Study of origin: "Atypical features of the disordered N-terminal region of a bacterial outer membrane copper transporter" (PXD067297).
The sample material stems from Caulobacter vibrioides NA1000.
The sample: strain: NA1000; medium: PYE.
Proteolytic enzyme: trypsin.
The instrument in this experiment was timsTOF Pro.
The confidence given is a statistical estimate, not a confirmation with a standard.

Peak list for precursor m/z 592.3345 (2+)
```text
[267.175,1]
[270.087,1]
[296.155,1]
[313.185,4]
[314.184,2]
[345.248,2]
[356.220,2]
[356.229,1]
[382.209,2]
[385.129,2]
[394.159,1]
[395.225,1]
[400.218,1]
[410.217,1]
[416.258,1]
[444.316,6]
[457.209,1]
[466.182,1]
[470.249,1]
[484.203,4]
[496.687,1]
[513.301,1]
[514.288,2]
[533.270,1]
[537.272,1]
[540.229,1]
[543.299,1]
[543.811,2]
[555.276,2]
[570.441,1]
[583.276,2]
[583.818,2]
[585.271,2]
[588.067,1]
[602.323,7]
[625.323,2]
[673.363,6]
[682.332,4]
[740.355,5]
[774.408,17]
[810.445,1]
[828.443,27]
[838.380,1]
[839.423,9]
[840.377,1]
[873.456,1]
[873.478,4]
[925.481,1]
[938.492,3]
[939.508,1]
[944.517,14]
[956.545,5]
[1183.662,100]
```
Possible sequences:
1) VGAKPGDDVVVK, probability 0.99
Share of listed intensity explained: 63%
Backbone bonds with an ion: 7 of 11
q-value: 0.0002
Protein's organism: Caulobacter vibrioides
Residues whose order the peaks leave open: V1-G2, P5-D7, V11-K12
Assignments:
ion	m/z
parent+	1183.66
y8+	828.44
b9+	839.42
y4+	444.32
y9+	956.55
b8+	740.36
internal PGDDV	484.20
b10+	938.49
parent-NH3++	583.82
y10++	514.29
b7+	625.32
y3+	345.25
y9-NH3+	939.51
b4+	356.23